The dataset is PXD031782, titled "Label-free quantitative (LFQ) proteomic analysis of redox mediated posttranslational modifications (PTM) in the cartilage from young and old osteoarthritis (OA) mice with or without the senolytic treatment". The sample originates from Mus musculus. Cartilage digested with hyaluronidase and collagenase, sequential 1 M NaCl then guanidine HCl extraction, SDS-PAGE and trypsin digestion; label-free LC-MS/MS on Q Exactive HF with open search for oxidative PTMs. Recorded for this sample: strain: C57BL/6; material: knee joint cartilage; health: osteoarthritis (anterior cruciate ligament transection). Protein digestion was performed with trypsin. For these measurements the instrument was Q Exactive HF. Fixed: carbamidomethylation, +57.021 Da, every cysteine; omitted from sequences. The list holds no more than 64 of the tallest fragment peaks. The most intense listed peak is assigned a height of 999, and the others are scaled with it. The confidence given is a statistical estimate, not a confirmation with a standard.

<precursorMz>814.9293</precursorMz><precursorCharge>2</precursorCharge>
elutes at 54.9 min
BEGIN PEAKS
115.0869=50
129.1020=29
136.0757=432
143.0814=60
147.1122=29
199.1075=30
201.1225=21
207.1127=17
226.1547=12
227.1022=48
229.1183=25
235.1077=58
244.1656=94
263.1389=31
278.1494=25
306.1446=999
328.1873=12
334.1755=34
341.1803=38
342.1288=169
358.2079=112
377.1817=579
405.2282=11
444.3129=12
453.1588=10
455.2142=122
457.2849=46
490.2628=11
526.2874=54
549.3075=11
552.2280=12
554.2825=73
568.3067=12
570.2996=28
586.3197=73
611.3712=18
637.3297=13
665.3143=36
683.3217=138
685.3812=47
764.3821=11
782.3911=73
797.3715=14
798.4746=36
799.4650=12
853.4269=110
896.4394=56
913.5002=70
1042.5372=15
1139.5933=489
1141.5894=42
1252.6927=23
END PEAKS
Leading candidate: [Carbamyl]-VYALPEDLVEVNPK
Probability correct: 90%
Alternative assignments: none close
Formula: C74H117N17O24
Monoisotopic mass: 1627.8457 Da
Error: -1.0 ppm
Explained intensity: 86%
Bond coverage: 12 of 13
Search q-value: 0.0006
Source protein: Plastin-2 (Lcp1, Q61233)
Protein's organism: Mus musculus
Observed mass: 1627.844 Da
Matched peaks: b2 at 306.1446, b3 at 377.1817, y10 at 1139.5933, imm Y at 136.0757, internal PED at 342.1288, internal PEDLVE at 683.3217, internal LPED at 455.2142, y3 at 358.2079, y2 at 244.1656, internal PEDLV at 554.2825, y5 at 586.3197, y8 at 913.5002, b1 at 143.0814, internal YA at 235.1077, a1 at 115.0869, internal PE at 227.1022, y6 at 685.3812, y3-NH3 at 341.1803, y7 at 798.4746, internal PE-CO at 199.1075, y1-H2O at 129.1020, y1 at 147.1122, y10(2+) at 570.2996, a2 at 278.1494, internal DL at 229.1183, internal DL-CO at 201.1225, internal YA-CO at 207.1127, y9 at 1042.5372, internal DLV at 328.1873, y5-H2O at 568.3067, y2-H2O at 226.1547, b4 at 490.2628